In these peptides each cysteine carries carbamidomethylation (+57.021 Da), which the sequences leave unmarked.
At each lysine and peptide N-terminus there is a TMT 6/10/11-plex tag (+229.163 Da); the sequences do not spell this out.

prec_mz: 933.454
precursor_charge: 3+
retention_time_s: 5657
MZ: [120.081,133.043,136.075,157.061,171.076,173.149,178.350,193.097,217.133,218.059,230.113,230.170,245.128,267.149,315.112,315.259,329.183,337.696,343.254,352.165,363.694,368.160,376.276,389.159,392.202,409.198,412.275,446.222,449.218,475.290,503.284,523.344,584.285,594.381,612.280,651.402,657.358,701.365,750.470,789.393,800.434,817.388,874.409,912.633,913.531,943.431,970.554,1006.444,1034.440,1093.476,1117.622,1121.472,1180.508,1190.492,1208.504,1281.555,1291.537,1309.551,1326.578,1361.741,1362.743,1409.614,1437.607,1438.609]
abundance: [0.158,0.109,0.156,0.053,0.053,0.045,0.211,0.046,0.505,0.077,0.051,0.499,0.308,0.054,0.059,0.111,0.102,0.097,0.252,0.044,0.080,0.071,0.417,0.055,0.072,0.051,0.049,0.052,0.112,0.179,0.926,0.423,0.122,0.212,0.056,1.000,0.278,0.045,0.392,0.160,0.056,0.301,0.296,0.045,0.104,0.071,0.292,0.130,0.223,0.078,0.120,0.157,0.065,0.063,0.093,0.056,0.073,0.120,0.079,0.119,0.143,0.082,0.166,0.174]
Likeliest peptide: LCPGCGCSSTQPFFGYVGAFK (secure, 99%)
Calculated mass: 2797.3432 Da
Bond coverage: 18 of 20
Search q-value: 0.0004
Specificity: one end was not made by the enzyme
Order not shown by the fragments: P3-G4, P12-F13
Identified fragments: immonium F = 120.081 | immonium C(cam) = 133.043 | immonium Y = 136.075 | internal PF-CO = 217.133 | internal GC = 218.059 | internal TQ = 230.113 | tag ion = 230.170 | internal PF = 245.128 | internal CPG = 315.112 | a1 = 315.259 | b1 = 343.254 | internal FFG = 352.165 | internal FGY = 368.160 | y1 = 376.276 | internal PFFG = 449.218 | a2 = 475.290 | b2 = 503.284 | y2 = 523.344 | y3 = 594.381 | internal PFFGY = 612.280 | y4 = 651.402 | b4 = 657.358 | y5 = 750.470 | a5 = 789.393 | b5 = 817.388 | b6 = 874.409 | y6 = 913.531 | y7 = 970.554 | a7 = 1006.444 | b7 = 1034.440 | a8 = 1093.476 | y8 = 1117.622 | b8 = 1121.472 | a9 = 1180.508 | b9-H2O = 1190.492 | b9 = 1208.504 | a10 = 1281.555 | b10-H2O = 1291.537 | b10 = 1309.551 | y10 = 1361.741 | y10+i = 1362.743 | a11 = 1409.614 | b11 = 1437.607 | b11+i = 1438.609

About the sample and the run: Species listed for the study: Homo sapiens and Mus musculus. Cryo-pulverized tumors lysed in 8M urea, LysC/trypsin digested, TMT11 labelled, high-pH RP fractionated (96 to 25 fractions); Fe-NTA phosphopeptide enrichment; Easy-nLC 1200 with Orbitrap Fusion Lumos, HCD. The enzyme used for digestion was trypsin. Precursors were fragmented using HCD.